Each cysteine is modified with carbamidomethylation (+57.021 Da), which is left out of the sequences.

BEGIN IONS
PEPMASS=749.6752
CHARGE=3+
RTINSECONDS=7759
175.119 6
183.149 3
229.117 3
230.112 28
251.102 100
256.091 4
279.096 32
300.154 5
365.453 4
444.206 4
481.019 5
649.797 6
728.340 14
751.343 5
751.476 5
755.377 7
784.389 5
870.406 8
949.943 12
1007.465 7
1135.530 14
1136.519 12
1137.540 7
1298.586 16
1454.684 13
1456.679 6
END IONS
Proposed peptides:
* DYAGGTDLGVYGAHDNVYFGR (90%)
Error: +0.4 ppm | Explained intensity: 66% | Backbone bonds with an ion: 9 of 20 | Neutral mass: 2246.004 Da
Identified fragments: {"y1": 175.12, "int. DL": 229.12, "a2": 251.10, "b2": 279.10, "y11 2+": 649.80, "y6": 755.38, "y14 2+": 784.39, "y7": 870.41, "y8": 1007.47, "y10": 1135.53, "y11": 1298.59, "y13": 1454.68}

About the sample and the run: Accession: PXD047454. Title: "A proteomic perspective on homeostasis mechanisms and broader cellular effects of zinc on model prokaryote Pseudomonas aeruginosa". Biological source: Pseudomonas aeruginosa PAO1. Recorded for this sample: material: cells; medium: M9 minimal medium; time: 16 h (mid-log phase). Protein digestion was performed with trypsin. The instrument used was Q Exactive.